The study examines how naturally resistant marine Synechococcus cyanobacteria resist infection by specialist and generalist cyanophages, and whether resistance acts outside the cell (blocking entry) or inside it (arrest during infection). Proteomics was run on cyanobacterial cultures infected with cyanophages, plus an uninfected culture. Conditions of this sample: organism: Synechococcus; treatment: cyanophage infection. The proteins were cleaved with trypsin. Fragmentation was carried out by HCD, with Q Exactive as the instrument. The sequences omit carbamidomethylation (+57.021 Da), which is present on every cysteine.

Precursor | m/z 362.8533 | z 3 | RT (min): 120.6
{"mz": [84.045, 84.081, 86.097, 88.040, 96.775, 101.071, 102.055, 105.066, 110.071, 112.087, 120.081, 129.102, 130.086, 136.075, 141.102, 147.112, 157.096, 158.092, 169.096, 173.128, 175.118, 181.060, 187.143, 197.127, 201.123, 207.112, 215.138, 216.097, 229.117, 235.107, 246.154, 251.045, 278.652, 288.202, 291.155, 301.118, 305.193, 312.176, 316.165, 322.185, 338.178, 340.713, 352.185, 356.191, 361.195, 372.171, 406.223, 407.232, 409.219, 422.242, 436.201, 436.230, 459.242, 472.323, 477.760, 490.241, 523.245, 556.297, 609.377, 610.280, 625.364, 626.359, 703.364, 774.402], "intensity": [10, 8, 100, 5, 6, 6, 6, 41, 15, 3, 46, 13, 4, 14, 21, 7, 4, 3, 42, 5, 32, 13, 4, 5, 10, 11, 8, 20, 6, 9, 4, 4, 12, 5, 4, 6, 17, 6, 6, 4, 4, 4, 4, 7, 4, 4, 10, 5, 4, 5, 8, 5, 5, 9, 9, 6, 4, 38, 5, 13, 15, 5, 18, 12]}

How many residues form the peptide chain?
Length: 9 residues.

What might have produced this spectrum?
SQPAFPFHR
Match confidence: near certain, 99%

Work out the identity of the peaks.
Imm-Q-NH3 at 84.045, Imm-Q at 101.071, Imm-H at 110.071, Imm-R-NH3 at 112.087, Imm-F at 120.081, y1-NH3 at 158.092, y1 at 175.118, b2 at 216.097, y4^2 at 278.652, y7^3 at 291.155, y2 at 312.176, int PAF at 316.165, y5^2 at 352.185, y7^2 at 436.230, y3 at 459.242, y4 at 556.297, y5 at 703.364, y6 at 774.402